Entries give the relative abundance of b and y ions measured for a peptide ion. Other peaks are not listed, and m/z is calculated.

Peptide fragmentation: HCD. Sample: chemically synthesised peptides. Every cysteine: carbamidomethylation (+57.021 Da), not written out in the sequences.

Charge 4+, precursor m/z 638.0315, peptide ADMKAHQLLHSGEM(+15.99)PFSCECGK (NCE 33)
147.113, 8 [y1+]
187.071, 7 [b2+]
204.134, 7 [y2+]
327.123, 3 [y5++]
364.165, 22 [y3+]
391.684, 9 [b7++]
411.545, 3 [b11+++]
448.226, 3 [b8++]
473.566, 35 [b13+++]
492.699, 18 [y8++]
493.208, 22 [y4+]
517.244, 11 [b5+]
522.578, 48 [b14+++]
573.298, 12 [b10++]
616.814, 12 [b11++]
645.325, 6 [b12++]
653.238, 21 [y5+]
654.303, 6 [b6+]
709.846, 57 [b13++]
740.270, 100 [y6+]
782.361, 4 [b7+]
783.364, 71 [b14++]
831.890, 3 [b15++]
887.339, 13 [y7+]
895.445, 3 [b8+]
984.391, 25 [y8+]
1008.530, 7 [b9+]

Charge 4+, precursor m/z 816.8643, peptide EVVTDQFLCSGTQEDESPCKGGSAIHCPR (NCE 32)
175.119, 10 [y1+]
229.118, 100 [b2+]
272.172, 27 [y2+]
285.134, 11 [y4++]
328.187, 17 [b3+]
341.676, 2 [y5++]
377.195, 4 [y6++]
420.711, 3 [y7++]
429.234, 7 [b4+]
432.202, 30 [y3+]
447.217, 6 [y12+++]
449.222, 3 [y8++]
476.227, 3 [y13+++]
477.732, 9 [y9++]
519.242, 2 [y14+++]
541.780, 10 [y10++]
544.261, 8 [b5+]
569.261, 39 [y4+]
600.598, 3 [y16+++]
621.795, 9 [y11++]
643.284, 3 [y17+++]
670.322, 61 [y12++]
672.320, 13 [b6+]
682.345, 15 [y5+]
695.974, 4 [y19+++]
713.838, 31 [y13++]
724.985, 10 [y20+++]
753.382, 12 [y6+]
778.359, 37 [y14++]
816.023, 5 [y22+++]
819.388, 16 [b7+]
835.872, 39 [y15++]
840.414, 6 [y7+]
865.046, 4 [y23+++]
897.436, 12 [y8+]
900.394, 46 [y16++]
932.472, 5 [b8+]
954.457, 42 [y9+]
964.423, 23 [y17++]
1014.947, 16 [y18++]
1043.458, 43 [y19++]
1082.552, 9 [y10+]
1086.974, 63 [y20++]
1166.989, 62 [y21++]
1223.531, 30 [y22++]
1242.583, 5 [y11+]
1297.065, 9 [y23++]
1339.636, 20 [y12+]
1426.668, 7 [y13+]
1555.710, 4 [y14+]
1670.737, 3 [y15+]

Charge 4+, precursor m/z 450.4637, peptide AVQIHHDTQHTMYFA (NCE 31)
171.113, 42 [b2+]
237.123, 22 [y2+]
299.171, 40 [b3+]
389.860, 10 [b10+++]
401.204, 2 [b7++]
412.255, 8 [b4+]
423.543, 49 [b11+++]
467.223, 2 [b12+++]
499.724, 6 [y8++]
515.757, 10 [b9++]
549.314, 10 [b5+]
584.286, 72 [b10++]
634.810, 100 [b11++]
700.330, 35 [b12++]
781.862, 13 [b13++]
801.400, 9 [b7+]
902.448, 4 [b8+]
1030.506, 24 [b9+]
1167.565, 2 [b10+]

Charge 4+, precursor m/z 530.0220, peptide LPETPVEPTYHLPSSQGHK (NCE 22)
147.113, 1 [y1+]
211.144, 1 [b2+]
341.193, 1 [y3+]
370.688, 2 [y7++]
441.234, 6 [b4+]
451.230, 38 [y12+++]
494.244, 4 [y13+++]
495.759, 3 [y9++]
538.287, 11 [b5+]
559.618, 7 [y15+++]
577.291, 4 [y10++]
593.300, 1 [y16+++]
627.815, 5 [y11++]
632.814, 1 [b11++]
637.356, 29 [b6+]
668.666, 5 [y18+++]
676.341, 100 [y12++]
740.369, 6 [y7+]
740.863, 12 [y13++]
766.398, 12 [b7+]
790.397, 1 [y14++]
838.923, 1 [y15++]

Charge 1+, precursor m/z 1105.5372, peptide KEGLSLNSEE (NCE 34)
148.060, 4 [y1+]
258.145, 67 [b2+]
277.103, 9 [y2+]
315.166, 39 [b3+]
364.135, 10 [y3+]
428.250, 57 [b4+]
478.178, 21 [y4+]
515.282, 56 [b5+]
591.262, 10 [y5+]
628.366, 100 [b6+]
678.294, 12 [y6+]
742.409, 61 [b7+]
791.378, 4 [y7+]
829.441, 33 [b8+]
848.400, 9 [y8+]
958.484, 43 [b9+]
977.442, 6 [y9+]

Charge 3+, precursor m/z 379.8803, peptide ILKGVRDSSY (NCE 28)
182.081, 100 [y1+]
227.175, 25 [b2+]
269.113, 8 [y2+]
391.748, 7 [b7++]
435.264, 20 [b8++]
456.233, 18 [y8++]
478.780, 33 [b9++]
512.775, 21 [y9++]
627.273, 3 [y5+]
783.363, 35 [y7+]
869.520, 5 [b8+]
911.458, 3 [y8+]